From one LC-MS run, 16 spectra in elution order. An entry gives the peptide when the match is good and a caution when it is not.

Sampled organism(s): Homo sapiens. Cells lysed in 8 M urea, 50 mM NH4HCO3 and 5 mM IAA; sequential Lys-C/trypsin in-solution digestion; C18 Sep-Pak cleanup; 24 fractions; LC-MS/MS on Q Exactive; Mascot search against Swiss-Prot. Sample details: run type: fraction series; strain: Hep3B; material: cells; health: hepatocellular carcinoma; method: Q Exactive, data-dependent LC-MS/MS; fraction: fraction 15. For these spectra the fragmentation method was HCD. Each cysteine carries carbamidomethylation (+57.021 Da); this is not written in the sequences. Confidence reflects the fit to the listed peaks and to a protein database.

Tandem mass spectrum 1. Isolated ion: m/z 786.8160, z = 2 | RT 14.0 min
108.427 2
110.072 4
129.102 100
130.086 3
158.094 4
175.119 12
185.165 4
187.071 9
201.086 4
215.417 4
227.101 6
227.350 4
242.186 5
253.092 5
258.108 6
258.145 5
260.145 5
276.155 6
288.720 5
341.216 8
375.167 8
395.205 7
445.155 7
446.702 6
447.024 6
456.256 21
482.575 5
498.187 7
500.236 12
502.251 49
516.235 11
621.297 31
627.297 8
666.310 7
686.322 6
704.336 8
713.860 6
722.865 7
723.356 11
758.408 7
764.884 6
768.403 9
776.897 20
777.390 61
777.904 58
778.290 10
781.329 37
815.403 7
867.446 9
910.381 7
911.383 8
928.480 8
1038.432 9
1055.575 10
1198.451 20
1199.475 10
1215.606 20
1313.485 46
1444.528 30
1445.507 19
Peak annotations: y1 (175.119), y3 (395.205), y5 (621.297), y6 (781.329), y7 (910.381), y8 (1038.432), y9 (1198.451), y10 (1313.485), y11 (1444.528), b2 (260.145), b3 (375.167), y1-NH3 (158.094), p-NH3++ (778.290), y7 iso1 (911.383)
Assignment: KMDCQECPEGYR [99%]

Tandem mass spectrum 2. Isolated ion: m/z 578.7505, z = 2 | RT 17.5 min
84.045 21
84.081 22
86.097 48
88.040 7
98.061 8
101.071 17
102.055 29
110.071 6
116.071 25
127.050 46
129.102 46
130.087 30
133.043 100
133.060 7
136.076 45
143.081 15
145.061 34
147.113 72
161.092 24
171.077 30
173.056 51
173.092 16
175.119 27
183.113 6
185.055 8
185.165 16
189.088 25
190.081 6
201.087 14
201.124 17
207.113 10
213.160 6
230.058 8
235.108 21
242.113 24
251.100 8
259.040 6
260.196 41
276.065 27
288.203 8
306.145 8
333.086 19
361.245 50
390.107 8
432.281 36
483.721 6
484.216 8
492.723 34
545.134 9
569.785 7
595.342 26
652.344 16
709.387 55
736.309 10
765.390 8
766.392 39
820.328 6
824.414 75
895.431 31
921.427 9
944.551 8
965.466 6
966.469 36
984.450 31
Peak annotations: y1 (147.113), y2 (260.196), y3 (361.245), y4 (432.281), y5 (595.342), y6 (709.387), y7 (824.414), y8 (984.450), y8++ (492.723), b2 (173.056), b3 (333.086), y1-H2O (129.102), y1-NH3 (130.087), y8-H2O++ (483.721), y8-NH3++ (484.216), b5-NH3 (545.134), a2 (145.061), int. AT (173.092), int. YA-CO (207.113), int. YA (235.108), int. DC (276.065), int. CDN (390.107), immonium K-NH3 (84.081), immonium L/I (86.097), immonium D (88.040), immonium C(cam) (133.043), immonium Y (136.076)
Assignment: GDCDNYATLK [99%]

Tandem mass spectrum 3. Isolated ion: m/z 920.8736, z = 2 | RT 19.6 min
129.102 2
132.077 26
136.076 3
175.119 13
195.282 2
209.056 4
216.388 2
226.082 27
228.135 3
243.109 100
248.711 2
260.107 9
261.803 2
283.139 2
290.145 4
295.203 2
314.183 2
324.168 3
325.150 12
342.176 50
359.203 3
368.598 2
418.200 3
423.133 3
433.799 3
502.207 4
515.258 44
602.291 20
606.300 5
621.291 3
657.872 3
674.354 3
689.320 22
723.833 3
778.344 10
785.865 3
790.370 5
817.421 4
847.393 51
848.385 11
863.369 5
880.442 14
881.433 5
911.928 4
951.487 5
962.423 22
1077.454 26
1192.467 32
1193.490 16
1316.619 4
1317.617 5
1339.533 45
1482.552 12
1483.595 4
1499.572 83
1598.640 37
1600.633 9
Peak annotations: y1 (175.119), y2 (290.145), y3 (418.200), y4 (515.258), y5 (602.291), y6 (689.320), y7 (790.370), y8 (847.393), y9 (962.423), y10 (1077.454), y11 (1192.467), y12 (1339.533), y13 (1499.572), y14 (1598.640), b2 (243.109), b3 (342.176), b4 (502.207), y13-NH3 (1482.552), b2-NH3 (226.082), b3-H2O (324.168), b3-NH3 (325.150), a3 (314.183), int. QV (228.135), int. VC (260.107), int. CFD (423.133)
Assignment: NQVCFDDDGTSSPQDR [99%]

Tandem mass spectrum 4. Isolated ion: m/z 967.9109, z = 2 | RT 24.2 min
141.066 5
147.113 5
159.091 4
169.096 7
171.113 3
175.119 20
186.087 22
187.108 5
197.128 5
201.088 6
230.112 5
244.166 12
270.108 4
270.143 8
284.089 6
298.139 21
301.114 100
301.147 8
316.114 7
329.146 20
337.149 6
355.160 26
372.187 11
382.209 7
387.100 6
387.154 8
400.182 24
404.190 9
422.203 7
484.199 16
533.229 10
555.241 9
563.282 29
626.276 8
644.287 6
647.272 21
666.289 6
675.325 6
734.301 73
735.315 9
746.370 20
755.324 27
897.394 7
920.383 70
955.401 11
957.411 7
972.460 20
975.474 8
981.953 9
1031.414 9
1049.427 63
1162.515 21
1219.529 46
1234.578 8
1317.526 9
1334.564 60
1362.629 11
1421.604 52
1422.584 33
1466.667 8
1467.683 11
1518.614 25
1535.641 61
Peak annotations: y1 (175.119), y3 (404.190), y4 (533.229), y5 (647.272), y6 (734.301), y7 (920.383), y8 (1049.427), y9 (1162.515), y10 (1219.529), y11 (1334.564), y12 (1421.604), y13 (1535.641), b2 (186.087), b3 (301.114), b4 (400.182), y8-H2O (1031.414), y11-NH3 (1317.526), y13-NH3 (1518.614), b3-NH3 (284.089), a4 (372.187), int. GI (171.113), int. NDV (329.146), immonium W (159.091)
Assignment: ANDVNSN(deam)GIEWSNENDR [99%]

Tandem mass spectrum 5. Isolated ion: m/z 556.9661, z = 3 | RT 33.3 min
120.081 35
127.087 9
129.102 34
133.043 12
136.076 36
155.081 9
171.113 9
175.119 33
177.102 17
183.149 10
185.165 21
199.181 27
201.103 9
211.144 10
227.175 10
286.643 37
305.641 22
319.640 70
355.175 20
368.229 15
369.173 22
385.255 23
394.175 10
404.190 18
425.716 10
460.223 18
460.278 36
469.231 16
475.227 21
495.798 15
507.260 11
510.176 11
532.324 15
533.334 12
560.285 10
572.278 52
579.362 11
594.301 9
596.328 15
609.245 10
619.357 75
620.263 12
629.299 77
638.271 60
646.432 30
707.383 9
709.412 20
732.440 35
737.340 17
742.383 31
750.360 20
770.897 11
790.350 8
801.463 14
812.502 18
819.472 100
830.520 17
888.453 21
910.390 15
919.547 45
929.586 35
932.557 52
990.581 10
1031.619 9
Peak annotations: y1 (175.119), y3 (385.255), y4 (532.324), y5 (619.357), y6 (732.440), y7 (819.472), y8 (932.557), y9 (1031.619), y13++ (770.897), b5 (638.271), b5++ (319.640), b6 (737.340), b6++ (369.173), b7++ (425.716), b8++ (469.231), y3-NH3 (368.229), y7-H2O (801.463), b5-H2O (620.263), b8-H2O++ (460.223), b10-H2O++ (560.285), int. PI-CO (183.149), int. PI (211.144), int. PCN(deam)H (510.176), int. PCN(deam)HV (609.245), immonium F (120.081), immonium C(cam) (133.043)
Assignment: KPCN(deam)HVLSLSFPIR [99%]
Probably mixed in: YGPTNFAPIINHVAR [z=3] - y5 (596.328), y6 (709.412), y8 (919.547), y9 (990.581)

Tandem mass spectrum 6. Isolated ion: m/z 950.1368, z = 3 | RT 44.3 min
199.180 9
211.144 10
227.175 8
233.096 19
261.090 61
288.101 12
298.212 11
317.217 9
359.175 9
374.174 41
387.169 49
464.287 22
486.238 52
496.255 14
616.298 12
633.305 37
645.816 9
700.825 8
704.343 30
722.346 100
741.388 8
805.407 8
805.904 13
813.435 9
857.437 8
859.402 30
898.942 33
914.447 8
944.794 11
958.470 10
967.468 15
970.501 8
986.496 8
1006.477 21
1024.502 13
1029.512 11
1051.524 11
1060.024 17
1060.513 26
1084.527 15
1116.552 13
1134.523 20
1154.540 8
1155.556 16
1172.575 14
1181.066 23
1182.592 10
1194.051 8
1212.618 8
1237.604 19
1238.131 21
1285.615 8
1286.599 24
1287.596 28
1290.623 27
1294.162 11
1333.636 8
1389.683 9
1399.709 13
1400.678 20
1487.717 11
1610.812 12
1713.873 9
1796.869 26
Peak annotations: y4 (496.255), y6 (722.346), y7 (859.402), y8 (1006.477), y9 (1134.523), y11 (1290.623), y11++ (645.816), y12 (1389.683), y15 (1796.869), y15++ (898.942), y16++ (967.468), y17++ (1024.502), y18++ (1060.024), y19++ (1116.552), y20++ (1181.066), y21++ (1237.604), y22++ (1294.162), b2 (261.090), b3 (374.174), b5 (616.298), b9 (1051.524), b15 (1713.873), b15++ (857.437), y6-H2O (704.343), y16-H2O++ (958.470), y20-NH3++ (1172.575), b17-NH3++ (986.496), a2 (233.096), int. II-CO (199.180), int. II (227.175)
Assignment: MEIIELANHPYFVGVQFHPEFSSR picked at isotope +1 [90%]

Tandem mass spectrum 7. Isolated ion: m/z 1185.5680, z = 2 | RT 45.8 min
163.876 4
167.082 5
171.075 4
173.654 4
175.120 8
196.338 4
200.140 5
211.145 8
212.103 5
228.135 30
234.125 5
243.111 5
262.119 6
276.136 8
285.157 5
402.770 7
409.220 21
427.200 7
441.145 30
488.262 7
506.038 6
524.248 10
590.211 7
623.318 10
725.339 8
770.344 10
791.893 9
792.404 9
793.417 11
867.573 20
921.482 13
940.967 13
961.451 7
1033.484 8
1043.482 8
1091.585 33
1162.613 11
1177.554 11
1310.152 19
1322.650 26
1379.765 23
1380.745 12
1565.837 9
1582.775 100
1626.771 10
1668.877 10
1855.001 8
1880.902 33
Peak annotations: y1 (175.120), y3 (409.220), y4 (524.248), y5 (623.318), y7 (793.417), y8 (921.482), y10 (1091.585), y11 (1162.613), y12 (1322.650), y14 (1582.775), y14++ (791.893), y17 (1880.902), b2 (228.135), b7-NH3 (770.344), a2 (200.140), int. NP (212.103), int. NF-CO (234.125), int. NF (262.119)
Assignment: LNFNPSNPYCAGIQGIVDAYR picked at isotope +1 [65%]; or LNFN(deam)PSNPYCAGIQGIVDAYR [25%]

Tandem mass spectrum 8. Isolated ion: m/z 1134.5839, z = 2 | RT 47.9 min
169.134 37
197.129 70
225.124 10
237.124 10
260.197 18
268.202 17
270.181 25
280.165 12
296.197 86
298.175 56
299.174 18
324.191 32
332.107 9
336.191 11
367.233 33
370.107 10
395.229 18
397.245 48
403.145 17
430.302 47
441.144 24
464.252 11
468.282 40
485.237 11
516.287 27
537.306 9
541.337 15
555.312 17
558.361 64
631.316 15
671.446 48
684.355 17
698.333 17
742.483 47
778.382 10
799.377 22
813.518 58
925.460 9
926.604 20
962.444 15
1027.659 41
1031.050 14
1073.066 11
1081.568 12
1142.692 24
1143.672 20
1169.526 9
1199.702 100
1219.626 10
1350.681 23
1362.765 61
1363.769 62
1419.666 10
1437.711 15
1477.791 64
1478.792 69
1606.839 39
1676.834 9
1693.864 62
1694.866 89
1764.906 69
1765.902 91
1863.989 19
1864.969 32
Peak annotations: y2 (260.197), y4 (430.302), y5 (558.361), y6 (671.446), y7 (742.483), y8 (813.518), y9 (926.604), y10 (1027.659), y12 (1199.702), y13 (1362.765), y14 (1477.791), y15 (1606.839), y16 (1693.864), y17 (1764.906), y18 (1863.989), y5-NH3 (541.337), y16-NH3 (1676.834), y20-NH3++ (1031.050), int. IQG (299.174), int. SED (332.107), int. ASED (403.145), y13 iso1 (1363.769), y14 iso1 (1478.792), y16 iso1 (1694.866), y17 iso1 (1765.902)
Assignment: (carb)-M(ox)TLVASEDYGDTLAAIQGLLK [90%]

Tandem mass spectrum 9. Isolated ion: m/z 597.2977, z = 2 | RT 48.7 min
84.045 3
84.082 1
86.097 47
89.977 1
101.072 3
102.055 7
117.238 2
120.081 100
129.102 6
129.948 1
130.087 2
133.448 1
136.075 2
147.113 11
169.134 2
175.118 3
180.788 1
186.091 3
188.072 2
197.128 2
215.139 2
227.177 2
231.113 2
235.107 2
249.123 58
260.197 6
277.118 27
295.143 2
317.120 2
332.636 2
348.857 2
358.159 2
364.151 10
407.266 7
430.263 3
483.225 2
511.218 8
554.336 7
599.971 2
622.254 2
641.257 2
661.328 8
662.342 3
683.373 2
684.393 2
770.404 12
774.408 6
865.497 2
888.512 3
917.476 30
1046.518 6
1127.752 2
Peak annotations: y1 (147.113), y2 (260.197), y3 (407.266), y4 (554.336), y5 (683.373), y6 (770.404), y7 (917.476), y8 (1046.518), b2 (277.118), b4 (511.218), y1-H2O (129.102), y1-NH3 (130.087), b5-H2O (622.254), a2 (249.123), a4 (483.225), int. FS (235.107), int. FF (295.143), int. EFS (364.151), immonium E-H2O (84.045), immonium K-NH3 (84.082), immonium L/I (86.097), immonium E (102.055), immonium F (120.081)
Assignment: FEFSEFFLK [99%]

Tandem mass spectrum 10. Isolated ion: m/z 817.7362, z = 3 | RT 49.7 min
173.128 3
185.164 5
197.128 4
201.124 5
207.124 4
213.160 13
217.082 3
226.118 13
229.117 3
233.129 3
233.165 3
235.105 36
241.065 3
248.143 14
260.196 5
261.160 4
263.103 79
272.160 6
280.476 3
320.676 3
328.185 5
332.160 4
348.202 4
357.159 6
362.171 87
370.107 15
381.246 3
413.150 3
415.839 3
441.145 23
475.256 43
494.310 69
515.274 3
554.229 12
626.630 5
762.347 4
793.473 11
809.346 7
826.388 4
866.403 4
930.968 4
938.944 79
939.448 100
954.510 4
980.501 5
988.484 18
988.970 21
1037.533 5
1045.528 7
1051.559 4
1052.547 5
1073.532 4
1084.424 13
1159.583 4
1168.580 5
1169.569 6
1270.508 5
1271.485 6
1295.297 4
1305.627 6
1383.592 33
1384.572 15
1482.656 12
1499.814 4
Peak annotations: y2 (260.196), y4 (494.310), y6 (793.473), y8 (1037.533), y9 (1168.580), y10 (1305.627), y13++ (826.388), y15++ (938.944), y16++ (988.484), b2 (263.103), b3 (362.171), b4 (475.256), y19-NH3++ (1159.583), a2 (235.105), int. VL-CO (185.164), int. VP (197.128), int. VL (213.160), int. PQ (226.118), int. IPH (348.202), int. PQM (357.159), y15++ iso1 (939.448)
Assignment: DFVLVPQMSQHMEDWIPHLK picked at isotope +1 [80%]; or DFVLVPQ(deam)MSQHMEDWIPHLK [10%]

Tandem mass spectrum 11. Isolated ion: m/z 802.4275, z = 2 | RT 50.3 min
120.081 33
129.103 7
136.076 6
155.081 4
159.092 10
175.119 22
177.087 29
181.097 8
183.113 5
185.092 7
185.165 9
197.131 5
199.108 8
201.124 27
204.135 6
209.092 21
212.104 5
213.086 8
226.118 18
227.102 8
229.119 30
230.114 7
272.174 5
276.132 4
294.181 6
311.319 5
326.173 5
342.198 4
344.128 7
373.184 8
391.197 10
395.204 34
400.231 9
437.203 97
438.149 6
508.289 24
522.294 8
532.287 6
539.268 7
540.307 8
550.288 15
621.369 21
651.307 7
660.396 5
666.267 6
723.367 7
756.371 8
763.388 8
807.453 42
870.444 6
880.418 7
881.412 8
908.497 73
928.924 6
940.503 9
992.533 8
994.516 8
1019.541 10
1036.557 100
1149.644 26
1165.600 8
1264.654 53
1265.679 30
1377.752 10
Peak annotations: y1 (175.119), y3 (395.204), y4 (508.289), y5 (621.369), y6 (807.453), y7 (908.497), y8 (1036.557), y9 (1149.644), y11 (1377.752), b2 (227.102), y8-NH3 (1019.541), b2-H2O (209.092), b4-H2O (437.203), b5-H2O (550.288), a2 (199.108), int. ID-CO (201.124), int. QT-H2O (212.104), int. ID (229.119), int. QT (230.114), int. PID (326.173), immonium Y (136.076), immonium W (159.092)
Assignment: EPIDIQTWILGYR [99%]

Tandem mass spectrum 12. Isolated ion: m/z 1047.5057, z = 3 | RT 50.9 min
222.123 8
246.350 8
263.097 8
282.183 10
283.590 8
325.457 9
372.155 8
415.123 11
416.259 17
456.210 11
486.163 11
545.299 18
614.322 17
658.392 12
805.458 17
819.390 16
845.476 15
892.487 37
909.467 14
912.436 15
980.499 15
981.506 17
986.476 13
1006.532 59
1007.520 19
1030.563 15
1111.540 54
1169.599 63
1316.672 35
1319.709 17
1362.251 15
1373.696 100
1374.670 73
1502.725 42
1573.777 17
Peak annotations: y3 (416.259), y4 (545.299), y5 (658.392), y6 (805.458), y7 (892.487), y8 (1006.532), y9 (1169.599), y10 (1316.672), y11 (1373.696), y12 (1502.725), y13 (1573.777), b8 (909.467), b9 (980.499), b10 (1111.540), b15++ (819.390), b17++ (912.436), int. PTEQ (456.210), b9 iso1 (981.506)
Assignment: GNKPDFHLAMPTEQAEGFYNSFLEQLR picked at isotope +1 [90%]

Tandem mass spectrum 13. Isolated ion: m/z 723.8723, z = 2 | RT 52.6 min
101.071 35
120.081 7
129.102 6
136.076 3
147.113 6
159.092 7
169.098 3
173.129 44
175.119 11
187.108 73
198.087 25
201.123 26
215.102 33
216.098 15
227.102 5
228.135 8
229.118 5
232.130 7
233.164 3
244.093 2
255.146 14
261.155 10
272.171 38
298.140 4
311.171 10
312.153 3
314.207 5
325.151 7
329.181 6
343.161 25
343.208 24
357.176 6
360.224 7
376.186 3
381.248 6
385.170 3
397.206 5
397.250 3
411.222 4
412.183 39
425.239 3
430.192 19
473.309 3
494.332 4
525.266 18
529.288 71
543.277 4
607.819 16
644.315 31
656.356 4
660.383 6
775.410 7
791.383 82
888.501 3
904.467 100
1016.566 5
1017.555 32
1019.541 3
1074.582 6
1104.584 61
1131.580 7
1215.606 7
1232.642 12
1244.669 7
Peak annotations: y1 (175.119), y2 (272.171), y3 (343.208), y4 (529.288), y5 (644.315), y6 (791.383), y7 (904.467), y8 (1017.555), y9 (1104.584), y10 (1232.642), b2 (215.102), b3 (343.161), b4 (430.192), b5 (543.277), b6 (656.356), y2-NH3 (255.146), y10-NH3 (1215.606), y10-H2O++ (607.819), b3-H2O (325.151), b4-H2O (412.183), b5-H2O (525.266), a2 (187.108), int. AP (169.098), int. SL-CO (173.129), int. QS-H2O (198.087), int. SL (201.123), int. QS (216.098), int. VQ (228.135), int. QSL-H2O (311.171), int. SLL (314.207), int. QSL (329.181), int. LFD (376.186), immonium Q (101.071), immonium F (120.081), immonium W (159.092)
Assignment: DVQSLLFDWAPR [99%]

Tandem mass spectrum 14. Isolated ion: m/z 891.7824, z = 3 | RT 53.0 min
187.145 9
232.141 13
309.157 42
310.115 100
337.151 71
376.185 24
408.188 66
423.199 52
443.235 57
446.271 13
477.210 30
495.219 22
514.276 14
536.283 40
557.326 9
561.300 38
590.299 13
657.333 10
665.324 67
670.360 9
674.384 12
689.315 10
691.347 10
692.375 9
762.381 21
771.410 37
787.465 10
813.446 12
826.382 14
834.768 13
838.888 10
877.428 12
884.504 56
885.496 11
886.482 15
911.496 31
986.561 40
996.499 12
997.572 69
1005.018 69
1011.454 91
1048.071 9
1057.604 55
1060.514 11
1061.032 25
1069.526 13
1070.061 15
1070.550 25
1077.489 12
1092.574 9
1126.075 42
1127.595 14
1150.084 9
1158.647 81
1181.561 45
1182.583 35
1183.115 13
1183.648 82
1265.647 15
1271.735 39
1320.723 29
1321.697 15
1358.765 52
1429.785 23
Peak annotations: y4 (443.235), y6 (670.360), y7 (771.410), y8 (884.504), y9 (997.572), y10 (1183.648), y11 (1320.723), y17++ (1005.018), y18++ (1069.526), y19++ (1126.075), b3 (310.115), b4 (423.199), b5 (536.283), b6 (665.324), b7 (762.381), b10 (1077.489), b14++ (838.888), y17-NH3++ (996.499), y18-H2O++ (1060.514), y18-NH3++ (1061.032), int. PDAEYL (689.315)
Assignment: DGHLLEPDAEYLHWLLTNIPGNR [99%]

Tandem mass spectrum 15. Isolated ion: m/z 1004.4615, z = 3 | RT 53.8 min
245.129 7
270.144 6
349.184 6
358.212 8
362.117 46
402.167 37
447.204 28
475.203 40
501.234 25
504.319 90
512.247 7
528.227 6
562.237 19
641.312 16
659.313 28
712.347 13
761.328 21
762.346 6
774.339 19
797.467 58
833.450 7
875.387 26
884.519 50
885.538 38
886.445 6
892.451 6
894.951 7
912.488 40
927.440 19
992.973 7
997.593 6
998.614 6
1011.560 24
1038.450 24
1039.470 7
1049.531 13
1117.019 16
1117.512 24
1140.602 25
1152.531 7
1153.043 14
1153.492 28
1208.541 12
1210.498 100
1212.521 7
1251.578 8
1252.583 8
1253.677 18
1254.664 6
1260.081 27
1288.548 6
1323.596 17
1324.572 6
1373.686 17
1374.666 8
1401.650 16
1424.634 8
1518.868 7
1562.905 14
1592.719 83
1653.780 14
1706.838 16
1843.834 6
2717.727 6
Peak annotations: y3 (349.184), y4 (512.247), y5 (659.313), y6 (774.339), y7 (875.387), y8 (1038.450), y9 (1153.492), y10 (1210.498), y11 (1323.596), y12 (1424.634), y14 (1592.719), y20++ (1117.019), y21++ (1152.531), y23++ (1260.081), y2-NH3 (245.129), y5-H2O (641.312), y23-NH3++ (1251.578), b7-NH3 (761.328), b12-NH3 (1288.548), int. PAT (270.144), y20++ iso1 (1117.512)
Assignment: CAFISQASATMHLPATIGDYTDFYSSR picked at isotope +1 [90%]

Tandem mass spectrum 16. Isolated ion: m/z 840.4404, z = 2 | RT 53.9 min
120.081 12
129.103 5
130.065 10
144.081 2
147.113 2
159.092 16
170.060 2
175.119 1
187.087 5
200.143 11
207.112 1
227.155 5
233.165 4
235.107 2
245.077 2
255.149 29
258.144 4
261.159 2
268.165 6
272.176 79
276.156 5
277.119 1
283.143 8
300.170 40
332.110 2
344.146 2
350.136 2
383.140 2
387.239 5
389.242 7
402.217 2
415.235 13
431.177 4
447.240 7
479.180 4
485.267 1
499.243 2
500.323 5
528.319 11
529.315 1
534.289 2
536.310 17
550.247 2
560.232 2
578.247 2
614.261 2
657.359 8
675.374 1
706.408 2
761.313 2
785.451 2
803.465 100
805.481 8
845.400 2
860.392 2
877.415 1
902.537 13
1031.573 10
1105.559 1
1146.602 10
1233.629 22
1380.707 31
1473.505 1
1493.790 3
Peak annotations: y1 (147.113), y2 (276.156), y3 (389.242), y4 (536.310), y6 (706.408), y7 (803.465), y8 (902.537), y9 (1031.573), y10 (1146.602), y11 (1233.629), y12 (1380.707), y13 (1493.790), b2 (300.170), b3 (447.240), b7 (877.415), y1-H2O (129.103), y2-H2O (258.144), y7-H2O (785.451), a2 (272.176), int. FS-CO (207.112), int. LF-CO (233.165), int. FS (235.107), int. DE (245.077), int. LF (261.159), int. PGL (268.165), int. SDE (332.110), int. DEV (344.146), int. FSD (350.136), int. PGLF (415.235), int. SDEV (431.177), int. FSDE (479.180), int. PGLFI (528.319), int. PGLFIE (657.359), immonium F (120.081), immonium W (159.092)
Assignment: WLFSDEVPGLFIEK [99%]